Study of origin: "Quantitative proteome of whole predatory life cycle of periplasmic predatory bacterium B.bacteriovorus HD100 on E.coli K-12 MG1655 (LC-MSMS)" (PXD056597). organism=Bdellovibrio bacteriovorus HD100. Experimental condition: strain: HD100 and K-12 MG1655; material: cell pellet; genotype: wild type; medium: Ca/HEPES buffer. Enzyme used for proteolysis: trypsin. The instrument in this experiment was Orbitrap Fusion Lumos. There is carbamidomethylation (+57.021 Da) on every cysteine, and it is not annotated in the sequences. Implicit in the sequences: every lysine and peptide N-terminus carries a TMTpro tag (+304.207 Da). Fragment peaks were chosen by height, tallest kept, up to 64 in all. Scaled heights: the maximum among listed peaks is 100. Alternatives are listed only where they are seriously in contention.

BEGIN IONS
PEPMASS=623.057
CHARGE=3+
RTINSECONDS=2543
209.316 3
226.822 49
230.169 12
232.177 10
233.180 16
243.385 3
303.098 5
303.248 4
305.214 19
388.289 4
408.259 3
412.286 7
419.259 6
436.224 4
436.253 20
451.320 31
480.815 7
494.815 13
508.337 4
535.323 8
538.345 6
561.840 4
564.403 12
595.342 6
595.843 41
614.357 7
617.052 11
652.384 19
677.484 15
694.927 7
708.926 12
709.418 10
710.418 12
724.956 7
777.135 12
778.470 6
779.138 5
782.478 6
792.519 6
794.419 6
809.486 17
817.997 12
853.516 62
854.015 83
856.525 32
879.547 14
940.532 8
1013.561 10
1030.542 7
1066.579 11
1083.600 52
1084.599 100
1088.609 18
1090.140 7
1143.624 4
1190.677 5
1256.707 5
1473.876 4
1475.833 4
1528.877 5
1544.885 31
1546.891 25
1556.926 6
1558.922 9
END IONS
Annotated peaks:
tag ion	305.21
b1	419.26
y1	451.32
b3 2+	494.82
y2	564.40
b5 2+	595.84
p-H2O 3+	617.05
b6 2+	652.38
y3	677.48
b7 2+	708.93
y7 2+	724.96
y4	792.52
y5	879.55
b5	1190.68
Candidate: NKHSDIIK
P(correct): 99%
Other candidates: none
Elemental formula: C65[13C]21H146N16[15N]6O22 | Theoretical neutral mass: 1866.1509 Da | Matched intensity: 22% | Backbone bonds with an ion: 6 of 7 | Protein match: ATP synthase subunit alpha (atpA, Q6MGM5) | Position in protein: 468-475 | Protein's organism: Bdellovibrio bacteriovorus | Order not fixed by the main ion series: K2-H3